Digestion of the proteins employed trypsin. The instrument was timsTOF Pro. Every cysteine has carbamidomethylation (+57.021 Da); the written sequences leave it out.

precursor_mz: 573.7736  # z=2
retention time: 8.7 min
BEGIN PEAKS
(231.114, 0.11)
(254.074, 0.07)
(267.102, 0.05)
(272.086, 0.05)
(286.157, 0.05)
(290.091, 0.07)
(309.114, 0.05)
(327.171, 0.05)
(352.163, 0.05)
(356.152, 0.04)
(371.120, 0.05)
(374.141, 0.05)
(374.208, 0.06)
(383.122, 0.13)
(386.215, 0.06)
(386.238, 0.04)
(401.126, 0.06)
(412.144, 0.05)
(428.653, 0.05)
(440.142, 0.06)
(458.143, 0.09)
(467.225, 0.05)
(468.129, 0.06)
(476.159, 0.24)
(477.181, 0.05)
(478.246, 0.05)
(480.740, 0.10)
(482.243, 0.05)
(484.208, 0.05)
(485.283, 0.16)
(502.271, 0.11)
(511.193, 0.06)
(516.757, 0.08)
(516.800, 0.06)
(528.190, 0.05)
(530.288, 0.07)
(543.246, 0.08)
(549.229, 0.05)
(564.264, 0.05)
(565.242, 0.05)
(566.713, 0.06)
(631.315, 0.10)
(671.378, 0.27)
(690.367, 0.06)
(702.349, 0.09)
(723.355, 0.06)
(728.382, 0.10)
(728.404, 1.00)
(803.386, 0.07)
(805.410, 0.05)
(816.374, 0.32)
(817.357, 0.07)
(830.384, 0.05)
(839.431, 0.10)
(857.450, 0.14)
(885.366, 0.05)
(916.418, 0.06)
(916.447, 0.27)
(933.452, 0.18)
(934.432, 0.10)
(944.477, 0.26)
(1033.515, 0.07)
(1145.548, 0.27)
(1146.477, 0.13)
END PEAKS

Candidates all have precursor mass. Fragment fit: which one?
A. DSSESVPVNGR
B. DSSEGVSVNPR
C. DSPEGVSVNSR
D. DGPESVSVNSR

Answer: B (DSSEGVSVNPR). Matched b and y ions: 3 for A, 7 for B, 1 for C and 0 for D.

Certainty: almost certain, 99%
Identified fragments: 386.215 (y(3)), 485.283 (y(4)), 671.378 (y(6)), 728.404 (y(7)), 857.450 (y(8)), 944.477 (y(9)), 476.159 (b(5)), 839.431 (y(8)-H2O), 272.086 (b(3)-H2O), 401.126 (b(4)-H2O), 458.143 (b(5)-H2O)